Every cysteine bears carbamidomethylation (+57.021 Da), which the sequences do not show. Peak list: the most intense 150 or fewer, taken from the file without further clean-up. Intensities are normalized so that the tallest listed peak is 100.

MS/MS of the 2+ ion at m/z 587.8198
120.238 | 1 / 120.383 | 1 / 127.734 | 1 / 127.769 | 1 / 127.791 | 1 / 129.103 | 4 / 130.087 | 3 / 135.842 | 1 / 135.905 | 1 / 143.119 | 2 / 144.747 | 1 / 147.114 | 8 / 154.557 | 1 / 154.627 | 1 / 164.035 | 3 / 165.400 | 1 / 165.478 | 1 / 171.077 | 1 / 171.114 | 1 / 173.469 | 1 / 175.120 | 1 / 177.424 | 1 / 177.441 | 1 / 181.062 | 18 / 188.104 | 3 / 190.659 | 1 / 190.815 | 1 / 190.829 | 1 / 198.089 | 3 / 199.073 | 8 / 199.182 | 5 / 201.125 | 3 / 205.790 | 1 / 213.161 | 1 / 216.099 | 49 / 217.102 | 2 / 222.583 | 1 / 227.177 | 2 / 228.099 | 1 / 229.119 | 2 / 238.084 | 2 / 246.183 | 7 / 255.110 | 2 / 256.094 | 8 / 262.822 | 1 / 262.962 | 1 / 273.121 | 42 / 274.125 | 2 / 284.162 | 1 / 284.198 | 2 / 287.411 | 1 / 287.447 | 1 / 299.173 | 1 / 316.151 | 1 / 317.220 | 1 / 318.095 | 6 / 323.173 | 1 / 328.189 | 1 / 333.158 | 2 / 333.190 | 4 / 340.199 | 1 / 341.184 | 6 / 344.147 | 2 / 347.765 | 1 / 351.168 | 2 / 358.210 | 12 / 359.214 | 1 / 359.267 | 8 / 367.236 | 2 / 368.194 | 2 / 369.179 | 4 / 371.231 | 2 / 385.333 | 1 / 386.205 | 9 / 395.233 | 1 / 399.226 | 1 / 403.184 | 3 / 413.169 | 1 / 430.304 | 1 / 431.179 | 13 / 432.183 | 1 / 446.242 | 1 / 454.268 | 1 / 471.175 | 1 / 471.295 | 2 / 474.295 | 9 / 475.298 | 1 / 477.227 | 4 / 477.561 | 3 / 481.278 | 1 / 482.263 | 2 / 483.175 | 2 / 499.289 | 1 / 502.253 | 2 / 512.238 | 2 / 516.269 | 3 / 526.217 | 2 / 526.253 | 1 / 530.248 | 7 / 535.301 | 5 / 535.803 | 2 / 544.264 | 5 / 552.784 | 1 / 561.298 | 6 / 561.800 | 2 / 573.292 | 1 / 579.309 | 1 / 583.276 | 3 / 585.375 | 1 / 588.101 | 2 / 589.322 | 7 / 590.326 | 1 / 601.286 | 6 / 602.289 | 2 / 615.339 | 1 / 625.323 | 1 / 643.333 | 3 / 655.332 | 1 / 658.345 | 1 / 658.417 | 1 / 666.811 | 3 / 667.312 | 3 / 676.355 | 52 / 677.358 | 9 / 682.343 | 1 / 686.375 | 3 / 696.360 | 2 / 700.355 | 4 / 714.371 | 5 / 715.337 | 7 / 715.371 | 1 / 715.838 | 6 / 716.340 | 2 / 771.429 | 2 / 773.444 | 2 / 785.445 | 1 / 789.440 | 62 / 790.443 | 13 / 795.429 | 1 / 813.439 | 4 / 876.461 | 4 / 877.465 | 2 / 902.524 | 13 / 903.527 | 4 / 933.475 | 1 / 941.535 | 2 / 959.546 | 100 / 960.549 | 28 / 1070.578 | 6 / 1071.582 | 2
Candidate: SQGLISDDLVK 99%
Chemical formula: C50H87N13O19; Calculated mass: 1173.6241 Da; Precursor error: +0.8 ppm; Share of listed intensity explained: 73%; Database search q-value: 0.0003; Species: Kuenenia stuttgartiensis; Residues whose order the peaks leave open: S1-Q2, S6-D7
Fragment matches: y1 147.114, y2 246.183, y3 359.267, y4 474.295, y6 676.355, y7 789.440, y8 902.524, y9 959.546, b2 216.099, b3 273.121, b4 386.205, b5 499.289, y1-H2O 129.103, y1-NH3 130.087, y6-H2O 658.345, y7-H2O 771.429, y9-H2O 941.535, y10-NH3 1070.578, y10-H2O²⁺ 535.301, b2-H2O 198.089, b2-NH3 199.073, b3-H2O 255.110, b3-NH3 256.094, b4-H2O 368.194, b4-NH3 369.179, b5-H2O 481.278, b5-NH3 482.263, a2 188.104, a4 358.210, a5 471.295, precursor-NH3²⁺ 579.309, int. GL-CO 143.119, int. GL 171.114, int. LI-CO 199.182, int. IS 201.125, int. LV 213.161, int. LI 227.177, int. DL 229.119, int. GLI 284.198, int. QGL 299.173, int. ISD 316.151, int. SDD 318.095, int. DLV 328.189, int. DDL 344.147, int. GLIS 371.231, int. ISDD 431.179, b2 iso1 217.102, b3 iso1 274.125, a4 iso1 359.214, int. ISDD iso1 432.183, y4 iso1 475.298, y10-H2O²⁺ iso1 535.803, y6 iso1 677.358, y7 iso1 790.443, y8 iso1 903.527, y9 iso1 960.549, y10-NH3 iso1 1071.582

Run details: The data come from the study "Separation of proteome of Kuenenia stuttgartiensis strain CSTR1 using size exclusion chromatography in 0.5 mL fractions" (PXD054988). Origin (species): Candidatus Kuenenia stuttgartensis. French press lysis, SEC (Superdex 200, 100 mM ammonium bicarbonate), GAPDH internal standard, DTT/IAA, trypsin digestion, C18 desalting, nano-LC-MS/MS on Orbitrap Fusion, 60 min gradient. Digestion was done with trypsin. Note that the data were acquired on Orbitrap Fusion with HCD fragmentation.